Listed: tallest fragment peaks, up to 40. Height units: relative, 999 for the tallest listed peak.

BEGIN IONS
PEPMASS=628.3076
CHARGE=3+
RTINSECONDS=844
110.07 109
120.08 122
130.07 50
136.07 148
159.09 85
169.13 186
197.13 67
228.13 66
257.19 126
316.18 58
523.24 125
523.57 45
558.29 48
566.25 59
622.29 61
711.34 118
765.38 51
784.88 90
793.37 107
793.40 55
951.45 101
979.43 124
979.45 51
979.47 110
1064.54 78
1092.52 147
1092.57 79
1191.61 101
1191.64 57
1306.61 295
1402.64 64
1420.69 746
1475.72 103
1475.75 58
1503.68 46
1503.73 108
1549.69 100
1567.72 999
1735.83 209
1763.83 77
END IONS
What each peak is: {"316.18": "y3 +PVT", "228.13": "b2 +LN", "793.37": "b6", "979.45": "b7 +W", "1092.52": "b8 +I", "1191.61": "b9 +V", "1306.61": "b10 +D", "1420.69": "b11 +N", "1567.72": "b12 +M(ox)", "1763.83": "b14 +PV", "1475.72": "y12-NH3", "1402.64": "b11-H2O", "1549.69": "b12-H2O", "765.38": "a6", "951.45": "a7", "1064.54": "a8", "1735.83": "a14", "622.29": "p-H2O³⁺", "169.13": "int. PV-CO", "197.13": "int. PV", "566.25": "int. YQHH", "110.07": "imm H", "136.07": "imm Y", "159.09": "imm W"}
Putative peptide: LNYQHHWIVDNM(ox)PVT, probability 0.99
Modified residues: oxidation on M12
Molecular formula: C85H123N23O24S
Precursor mass error: +9.4 ppm
Intensity explained: 75%
Cleavages seen: 9 of 14

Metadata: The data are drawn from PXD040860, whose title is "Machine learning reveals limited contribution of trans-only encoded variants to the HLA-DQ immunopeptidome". Source organism: Homo sapiens. Recorded for this sample: run type: fraction series; strain: IHW09061; material: HLA-homozygous B lymphoblastoid cells; medium: RPMI with 15% fetal bovine serum and sodium pyruvate; extract: HLA-DQ-bound peptides (SPVL3 antibody affinity eluate); fraction: RP-HPLC fraction 22. Protease digestion: not performed. Which instrument? TripleTOF 5600.